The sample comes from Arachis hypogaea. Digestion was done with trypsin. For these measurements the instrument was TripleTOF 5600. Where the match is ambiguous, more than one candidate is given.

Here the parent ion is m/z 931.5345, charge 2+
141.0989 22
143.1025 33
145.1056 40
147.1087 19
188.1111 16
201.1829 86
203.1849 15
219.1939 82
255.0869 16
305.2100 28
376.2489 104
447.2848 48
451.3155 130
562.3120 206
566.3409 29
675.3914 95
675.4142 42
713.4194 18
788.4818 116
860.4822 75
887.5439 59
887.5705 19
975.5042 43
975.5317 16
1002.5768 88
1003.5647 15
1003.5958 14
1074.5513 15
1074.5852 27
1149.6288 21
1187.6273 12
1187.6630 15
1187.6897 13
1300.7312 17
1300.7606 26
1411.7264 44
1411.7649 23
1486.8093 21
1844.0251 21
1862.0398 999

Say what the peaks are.
intact tag	305.21
b1	376.25
b2	447.28
y1	451.32
b3	562.31
y2	566.34
b4	675.39
y3	713.42
b5	788.48
y4	860.48
b6	887.54
y5	975.50
b7	1002.58
y6	1074.59
b8	1149.63
y7	1187.66
y8	1300.73
b10	1411.73
y10	1486.81
precursor	1862.04

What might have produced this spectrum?
[+304.2054]-AADLLVDFFDK[+304.2054]
Confidence in the match: 99%

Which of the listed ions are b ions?
b1, b2, b3, b4, b5, b6, b7, b8 and b10.

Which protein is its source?
Sucrose synthase (Ahy_A01g001757, A0A445EPP4), residues 718 to 728; number of other genes with the same peptide: 1.

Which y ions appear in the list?
y1, y2, y3, y4, y5, y6, y7, y8 and y10.

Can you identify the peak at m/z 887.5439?
The peak at m/z 887.5439 belongs to b6, i.e. the first 6 residues (AADLLV), charge 1+.